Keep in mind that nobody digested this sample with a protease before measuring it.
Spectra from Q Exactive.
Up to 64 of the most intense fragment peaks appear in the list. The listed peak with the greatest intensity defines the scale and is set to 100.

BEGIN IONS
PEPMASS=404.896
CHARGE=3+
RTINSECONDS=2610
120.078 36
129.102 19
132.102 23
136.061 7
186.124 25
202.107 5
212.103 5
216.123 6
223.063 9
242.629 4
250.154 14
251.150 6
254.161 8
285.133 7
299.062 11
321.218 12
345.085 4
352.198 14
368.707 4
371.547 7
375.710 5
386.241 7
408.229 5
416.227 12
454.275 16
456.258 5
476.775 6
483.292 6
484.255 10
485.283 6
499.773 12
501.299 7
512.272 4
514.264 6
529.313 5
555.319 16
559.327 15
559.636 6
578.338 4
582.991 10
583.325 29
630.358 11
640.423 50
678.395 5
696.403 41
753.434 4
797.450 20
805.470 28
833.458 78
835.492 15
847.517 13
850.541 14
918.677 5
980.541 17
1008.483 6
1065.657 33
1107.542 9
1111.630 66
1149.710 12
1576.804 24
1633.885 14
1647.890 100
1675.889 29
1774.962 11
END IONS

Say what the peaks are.
  132.102 y1+ +L
  416.227 y3+ +HF
  529.313 y4+ +L
  630.358 y5+ +T
  1111.630 y9+
  484.255 b4+
  242.629 b4++
  583.325 b5+ +V
  797.450 b7+ +TL
  456.258 a4+
  352.198 int TLH
  696.403 int PREVTL
  120.078 imm(F)

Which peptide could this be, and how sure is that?
TPREVTLHFL
Confidence: firm, 99%